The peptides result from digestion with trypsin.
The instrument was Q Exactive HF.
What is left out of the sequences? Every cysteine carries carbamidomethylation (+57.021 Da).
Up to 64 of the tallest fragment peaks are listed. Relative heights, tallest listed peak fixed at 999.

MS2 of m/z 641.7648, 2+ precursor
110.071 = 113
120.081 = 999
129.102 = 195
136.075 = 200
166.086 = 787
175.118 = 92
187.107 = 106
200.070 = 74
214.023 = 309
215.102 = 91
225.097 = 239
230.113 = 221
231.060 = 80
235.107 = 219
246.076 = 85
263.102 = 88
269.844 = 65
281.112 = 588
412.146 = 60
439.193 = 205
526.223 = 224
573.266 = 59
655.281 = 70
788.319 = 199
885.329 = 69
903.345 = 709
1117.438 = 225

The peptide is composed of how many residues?
The peptide is 11 residues long.

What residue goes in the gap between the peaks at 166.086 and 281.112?
The separation is 115.026, consistent with aspartate (D) at residue mass 115.027.

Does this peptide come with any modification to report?
No.

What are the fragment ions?
166.086: y1 +F
281.112: y2 +D
225.097: b2 +HS
439.193: b4 +VD
526.223: b5 +S
788.319: b7 +FD
903.345: b8 +D
1117.438: b10 +VD
263.102: y2-H2O
655.281: b6-H2O
885.329: b8-H2O
187.107: int. SV
215.102: int. VD
231.060: int. DD
235.107: int. SF
110.071: imm H
120.081: imm F

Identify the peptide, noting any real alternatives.
HSVDSFDDVDF
Assignment confidence: 0.99
Other contenders: none close